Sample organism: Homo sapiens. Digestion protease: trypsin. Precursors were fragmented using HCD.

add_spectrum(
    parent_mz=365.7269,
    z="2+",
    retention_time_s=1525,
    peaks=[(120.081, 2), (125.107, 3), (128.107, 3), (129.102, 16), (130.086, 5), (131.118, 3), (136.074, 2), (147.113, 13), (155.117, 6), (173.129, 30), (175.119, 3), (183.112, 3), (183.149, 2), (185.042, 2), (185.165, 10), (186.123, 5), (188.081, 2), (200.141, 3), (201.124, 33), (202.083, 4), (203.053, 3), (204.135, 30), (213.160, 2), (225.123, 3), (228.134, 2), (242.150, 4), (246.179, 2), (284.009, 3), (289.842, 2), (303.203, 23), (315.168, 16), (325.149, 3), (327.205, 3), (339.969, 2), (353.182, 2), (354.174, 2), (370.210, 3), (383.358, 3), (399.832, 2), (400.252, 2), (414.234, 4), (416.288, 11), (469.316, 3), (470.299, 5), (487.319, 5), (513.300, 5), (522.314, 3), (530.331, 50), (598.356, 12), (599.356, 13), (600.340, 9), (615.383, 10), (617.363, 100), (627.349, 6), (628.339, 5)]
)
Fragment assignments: 147.11 = y1 +K; 204.14 = y2 +G; 303.20 = y3 +V; 416.29 = y4 +L; 530.33 = y5 +N; 617.36 = y6 +S; 201.12 = b2 +LS; 315.17 = b3 +N; 129.10 = y1-H2O; 130.09 = y1-NH3; 186.12 = y2-H2O; 513.30 = y5-NH3; 599.36 = y6-H2O; 600.34 = y6-NH3; 183.11 = b2-H2O; 173.13 = a2; 185.17 = internal-LV-CO; 200.14 = internal-NL-CO; 202.08 = internal-SN; 213.16 = internal-LV; 228.13 = internal-NL; 327.21 = internal-NLV; 414.23 = internal-SNLV
What it could be:
1. LSNLVGK (0.99)
Mods: none | Molecular formula: C32H59N9O10 | Theoretical neutral mass: 729.4385 Da | Precursor mass error: +1.0 ppm | Residues whose order the peaks leave open: none